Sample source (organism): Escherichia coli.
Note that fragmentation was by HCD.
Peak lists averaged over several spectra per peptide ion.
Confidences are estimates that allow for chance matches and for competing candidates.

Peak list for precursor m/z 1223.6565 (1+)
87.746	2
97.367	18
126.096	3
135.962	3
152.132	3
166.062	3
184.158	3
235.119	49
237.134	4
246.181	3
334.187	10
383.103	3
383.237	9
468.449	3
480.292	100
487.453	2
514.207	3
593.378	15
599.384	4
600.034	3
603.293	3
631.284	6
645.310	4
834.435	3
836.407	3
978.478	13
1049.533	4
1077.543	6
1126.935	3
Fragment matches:
ion	m/z
y2	246.181
y3	383.237
y4	480.292
y5	593.378
b7	631.284
b10	978.478
b11	1077.543
b6-H2O	514.207
a7	603.293
PH internal	235.119
HV internal	237.134
PHV internal	334.187
Potential peptides: {"VGSC[Carbamidomethyl]GAVLPHVK": "high, 90%"}
Chemical formula: C53H90N16O15S | Explained intensity: 77% | Backbone bonds with an ion: 5 of 11 | From protein: Purine nucleoside phosphorylase DeoD-type (deoD, P0ABP8) | Species: Escherichia coli